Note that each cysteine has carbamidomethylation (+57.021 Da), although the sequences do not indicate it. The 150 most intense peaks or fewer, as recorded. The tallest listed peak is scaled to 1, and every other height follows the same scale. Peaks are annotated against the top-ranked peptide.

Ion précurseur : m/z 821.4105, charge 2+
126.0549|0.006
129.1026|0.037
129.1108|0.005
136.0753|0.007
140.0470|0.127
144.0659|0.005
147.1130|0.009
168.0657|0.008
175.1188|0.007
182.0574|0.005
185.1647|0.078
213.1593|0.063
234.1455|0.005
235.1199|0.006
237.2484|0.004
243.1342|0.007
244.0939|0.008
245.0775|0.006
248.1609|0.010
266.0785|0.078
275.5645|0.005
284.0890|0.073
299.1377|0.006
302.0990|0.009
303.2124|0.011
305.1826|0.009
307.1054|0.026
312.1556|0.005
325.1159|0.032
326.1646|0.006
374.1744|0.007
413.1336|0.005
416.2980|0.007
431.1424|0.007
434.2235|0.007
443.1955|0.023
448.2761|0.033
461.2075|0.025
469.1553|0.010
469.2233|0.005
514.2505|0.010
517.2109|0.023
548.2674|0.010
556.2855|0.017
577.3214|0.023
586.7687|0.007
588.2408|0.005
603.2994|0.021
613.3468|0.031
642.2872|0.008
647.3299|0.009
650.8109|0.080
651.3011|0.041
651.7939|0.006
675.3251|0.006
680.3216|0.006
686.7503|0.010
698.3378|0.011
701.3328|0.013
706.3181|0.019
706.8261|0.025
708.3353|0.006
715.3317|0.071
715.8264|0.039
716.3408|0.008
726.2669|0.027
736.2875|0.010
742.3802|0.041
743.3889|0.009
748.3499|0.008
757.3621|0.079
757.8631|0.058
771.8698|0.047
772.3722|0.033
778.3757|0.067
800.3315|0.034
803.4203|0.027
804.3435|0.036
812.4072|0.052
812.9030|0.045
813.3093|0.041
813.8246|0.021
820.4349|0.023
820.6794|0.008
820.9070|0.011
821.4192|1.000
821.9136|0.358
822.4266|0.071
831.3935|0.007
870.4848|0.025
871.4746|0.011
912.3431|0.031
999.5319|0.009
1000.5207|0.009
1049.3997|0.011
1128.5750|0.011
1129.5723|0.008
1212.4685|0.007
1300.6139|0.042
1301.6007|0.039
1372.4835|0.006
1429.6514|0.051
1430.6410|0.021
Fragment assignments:
129.1026	y1-H2O+
136.0753	Y immonium
147.1130	y1+
185.1647	a2+
213.1593	b2+
284.0890	internal-EGD-H2O
302.0990	internal-EGD
303.2124	y2+
431.1424	internal-EGDE
514.2505	b5+
556.2855	y8-NH3++
613.3468	y4+
642.2872	y10-NH3++
650.8109	y10++
706.3181	y11-H2O++
706.8261	y11-NH3++
715.3317	y11++
742.3802	y5+
743.3889	y5+ isotope
748.3499	b12++
771.8698	y12++
772.3722	y12++ isotope
812.4072	precursor-H2O++
812.9030	precursor-H2O++ isotope
870.4848	y6+
999.5319	y7+
1128.5750	y8+
1129.5723	y8+ isotope
1300.6139	y10+
1429.6514	y11+
Interpretation: VLEGDEEKEFYRK
Posterior probability: 0.99
Mods: none | Molecular formula: C73H112N18O25 | Calculated monoisotopic mass: 1640.8046 Da | Error: +1.1 ppm | Share of listed intensity explained: 25% | Bond coverage: 10 of 12 | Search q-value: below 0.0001 | Residues the ladder does not order: G4-D5, F10-Y11

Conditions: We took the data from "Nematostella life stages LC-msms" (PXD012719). The sample under study is from Nematostella vectensis. Cleavage enzyme: trypsin. Acquisition: HCD on Q Exactive.